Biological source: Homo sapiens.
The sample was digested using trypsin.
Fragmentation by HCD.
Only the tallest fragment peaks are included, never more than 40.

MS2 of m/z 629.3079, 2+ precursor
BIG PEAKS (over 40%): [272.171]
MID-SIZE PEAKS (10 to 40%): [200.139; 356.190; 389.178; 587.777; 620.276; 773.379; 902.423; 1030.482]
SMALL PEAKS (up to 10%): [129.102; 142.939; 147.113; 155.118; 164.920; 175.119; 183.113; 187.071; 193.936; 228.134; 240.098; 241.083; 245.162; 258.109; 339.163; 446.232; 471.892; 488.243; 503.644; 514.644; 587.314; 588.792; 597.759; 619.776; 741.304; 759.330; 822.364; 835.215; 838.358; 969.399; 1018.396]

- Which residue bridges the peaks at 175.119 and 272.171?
  The step is 97.052; proline (P) has residue mass 97.053 and matches it.

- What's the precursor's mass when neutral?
  From (m/z − 1.00728) × 2 we get 1256.601 Da.

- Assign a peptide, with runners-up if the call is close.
  NLQEGQ(deam)VTDPR
Reliability: near certain
Runners-up: n/a

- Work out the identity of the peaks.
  [(175.119, "y(1)"), (187.071, "EG internal"), (200.139, "a(2)"), (228.134, "b(2)"), (240.098, "QE-H2O internal"), (258.109, "QE internal"), (272.171, "y(2)"), (339.163, "b(3)-NH3"), (356.190, "b(3)"), (488.243, "y(4)"), (587.314, "y(5)"), (773.379, "y(7)"), (902.423, "y(8)"), (969.399, "b(9)-NH3"), (1030.482, "y(9)")]

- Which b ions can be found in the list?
  b2 and b3.

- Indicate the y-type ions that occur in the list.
  y1, y2, y4, y5, y7, y8 and y9.

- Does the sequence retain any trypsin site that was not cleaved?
  No missed cleavages.